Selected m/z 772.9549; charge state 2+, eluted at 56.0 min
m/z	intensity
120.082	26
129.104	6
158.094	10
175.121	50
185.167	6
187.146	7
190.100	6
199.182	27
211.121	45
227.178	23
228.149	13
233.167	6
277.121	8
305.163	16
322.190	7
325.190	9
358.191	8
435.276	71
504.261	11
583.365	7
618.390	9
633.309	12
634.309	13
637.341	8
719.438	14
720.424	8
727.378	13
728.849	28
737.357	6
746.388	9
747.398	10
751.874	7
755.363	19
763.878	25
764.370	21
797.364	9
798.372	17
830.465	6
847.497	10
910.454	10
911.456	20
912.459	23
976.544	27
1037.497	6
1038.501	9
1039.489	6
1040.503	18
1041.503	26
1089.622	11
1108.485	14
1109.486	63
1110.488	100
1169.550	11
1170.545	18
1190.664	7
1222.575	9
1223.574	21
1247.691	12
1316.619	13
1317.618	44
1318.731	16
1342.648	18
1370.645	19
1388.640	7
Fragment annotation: y6 (618.390) | y7 (719.438) | y8 (847.497) | y9 (976.544) | y10 (1089.622) | y11 (1190.664) | y12 (1247.691) | y13 (1318.731) | b2 (227.178) | y1-H2O (129.104) | y8-NH3 (830.465) | a2 (199.182)
Match: ILAGTIEQTSGTILK
How sure: fairly confident
Calculated mass: 1543.8821 Da
Mass error: +8.5 ppm
Matched intensity: 15%
Backbone bonds with an ion: 8 of 14
Residues the ladder does not order: S10-K15
Probable second peptide in the scan: ARFEELC[Carbamidomethyl]SDLFR [z=2] - y1 (175.121) | b2 (228.149) | y2 (322.190) | y3 (435.276) | b4 (504.261) | b5 (633.309) | y5 (637.341) | b6 (746.388) | y6 (797.364) | y7 (910.454) | b9 (1108.485)

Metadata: Enzyme used for proteolysis: trypsin. The mass spectrometer used was Orbitrap Fusion Lumos, with HCD as the fragmentation method.